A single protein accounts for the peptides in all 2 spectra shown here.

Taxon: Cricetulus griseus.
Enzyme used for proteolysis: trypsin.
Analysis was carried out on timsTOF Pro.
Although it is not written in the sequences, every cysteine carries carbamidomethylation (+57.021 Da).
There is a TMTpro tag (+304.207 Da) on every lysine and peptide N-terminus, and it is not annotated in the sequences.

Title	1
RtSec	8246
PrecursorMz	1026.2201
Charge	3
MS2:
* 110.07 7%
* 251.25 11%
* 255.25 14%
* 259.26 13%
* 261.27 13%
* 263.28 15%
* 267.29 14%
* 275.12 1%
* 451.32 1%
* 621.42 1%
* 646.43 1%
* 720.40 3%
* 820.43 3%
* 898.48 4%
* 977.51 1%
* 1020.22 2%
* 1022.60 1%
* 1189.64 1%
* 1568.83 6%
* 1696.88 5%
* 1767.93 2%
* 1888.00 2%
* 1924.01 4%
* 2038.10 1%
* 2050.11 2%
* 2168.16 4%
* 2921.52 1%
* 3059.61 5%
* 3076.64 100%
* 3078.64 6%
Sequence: EIVLSNNDLHEAGVQMLCQGLK, confident, 99%
Fragment assignments: imm H = 110.07, y1 = 451.32, y3 = 621.42, b10++ = 720.40, b12++ = 820.43, b14++ = 898.48, p-H2O+++ = 1020.22, y6 = 1022.60, b8 = 1189.64, b11 = 1568.83, b13 = 1696.88, y14 = 1888.00, b15 = 1924.01, b17 = 2168.16, p = 3076.64

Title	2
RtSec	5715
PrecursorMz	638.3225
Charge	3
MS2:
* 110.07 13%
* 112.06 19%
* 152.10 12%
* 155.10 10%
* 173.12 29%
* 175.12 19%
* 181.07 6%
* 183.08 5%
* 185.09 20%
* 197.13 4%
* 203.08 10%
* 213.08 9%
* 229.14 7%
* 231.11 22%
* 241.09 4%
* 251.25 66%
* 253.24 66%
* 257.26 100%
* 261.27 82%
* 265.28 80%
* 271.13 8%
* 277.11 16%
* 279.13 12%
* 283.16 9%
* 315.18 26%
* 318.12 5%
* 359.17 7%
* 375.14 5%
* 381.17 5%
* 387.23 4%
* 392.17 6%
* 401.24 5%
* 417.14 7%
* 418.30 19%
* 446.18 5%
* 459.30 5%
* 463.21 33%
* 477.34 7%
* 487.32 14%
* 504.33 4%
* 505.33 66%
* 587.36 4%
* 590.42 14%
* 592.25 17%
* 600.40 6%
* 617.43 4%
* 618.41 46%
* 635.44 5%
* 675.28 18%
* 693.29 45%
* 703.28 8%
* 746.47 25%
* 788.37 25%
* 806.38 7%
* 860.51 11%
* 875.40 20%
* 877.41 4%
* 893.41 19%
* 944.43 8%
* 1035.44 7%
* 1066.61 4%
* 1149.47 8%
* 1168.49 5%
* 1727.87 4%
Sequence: LSLQNCSLTEAGCR, confident, 99%
Fragment assignments: y1 = 175.12, y2-NH3 = 318.12, y3-NH3 = 375.14, y3 = 392.17, b1 = 418.30, y4-NH3 = 446.18, y4 = 463.21, a2 = 477.34, b2-H2O = 487.32, b2 = 505.33, a3 = 590.42, y5 = 592.25, b3-H2O = 600.40, b3 = 618.41, y6-H2O = 675.28, y6 = 693.29, b4 = 746.47, y7-H2O = 788.37, y7 = 806.38, b5 = 860.51, y8-H2O = 875.40, y8 = 893.41, y9-H2O = 1035.44, y10-H2O = 1149.47

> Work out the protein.
Ribonuclease inhibitor (Rnh1, A0A061IDQ0).

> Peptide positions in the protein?
LSLQNCSLTEAGCR (123-136), EIVLSNNDLHEAGVQMLCQGLK (207-228).

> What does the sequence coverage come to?
36 of 494 residues covered (7%).